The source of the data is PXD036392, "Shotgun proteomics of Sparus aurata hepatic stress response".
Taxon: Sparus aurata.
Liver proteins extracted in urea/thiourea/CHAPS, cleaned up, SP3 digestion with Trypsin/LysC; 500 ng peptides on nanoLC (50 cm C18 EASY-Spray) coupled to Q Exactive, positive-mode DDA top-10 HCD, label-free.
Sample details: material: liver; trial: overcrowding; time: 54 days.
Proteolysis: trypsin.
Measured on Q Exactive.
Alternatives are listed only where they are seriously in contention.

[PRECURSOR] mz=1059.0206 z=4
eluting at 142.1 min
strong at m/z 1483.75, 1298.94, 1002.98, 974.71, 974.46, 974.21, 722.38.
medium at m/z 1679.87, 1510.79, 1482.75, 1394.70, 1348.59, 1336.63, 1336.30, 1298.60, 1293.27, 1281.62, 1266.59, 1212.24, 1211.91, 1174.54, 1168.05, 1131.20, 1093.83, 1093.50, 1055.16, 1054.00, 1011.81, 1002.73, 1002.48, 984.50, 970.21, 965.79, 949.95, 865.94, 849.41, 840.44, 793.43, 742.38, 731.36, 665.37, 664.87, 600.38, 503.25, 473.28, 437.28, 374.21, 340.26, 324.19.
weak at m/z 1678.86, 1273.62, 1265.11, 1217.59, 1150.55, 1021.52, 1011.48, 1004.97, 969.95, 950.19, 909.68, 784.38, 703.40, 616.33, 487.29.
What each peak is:
340.26,b3
374.21,int. LPY
473.28,y4
487.29,int. ILPY
503.25,int. PYLE
600.38,b5
664.87,y12 2+
665.37,y12 2+ isotope
722.38,y13 2+
731.36,int. PYLELD
849.41,y23 3+
865.94,y16 2+
965.79,y26 3+
974.21,y34 4+
974.46,y34 4+ isotope
974.71,y34 4+ 2nd isotope
1002.48,y35 4+
1002.73,y35 4+ isotope
1002.98,y35 4+ 2nd isotope
1011.48,y27 3+
1011.81,y27 3+ isotope
1055.16,y28 3+
1093.50,y29 3+
1093.83,y29 3+ isotope
1131.20,y30 3+
1211.91,y32 3+
1212.24,y32 3+ isotope
1265.11,y23-NH3 2+
1273.62,y23 2+
1298.60,y34 3+
1298.94,y34 3+ isotope
1336.30,y35 3+
1336.63,y35 3+ isotope
Call: LILPYLELDMHSFDLGMENRDATDDRVTVEAAEAVQR - strong, 90%
Modifications: none | Molecular formula: C182H290N50O62S2 | Theoretical neutral mass: 4232.0518 Da | Explained intensity: 67% | Bond coverage: 13 of 36 | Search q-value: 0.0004 | Species: Sparus aurata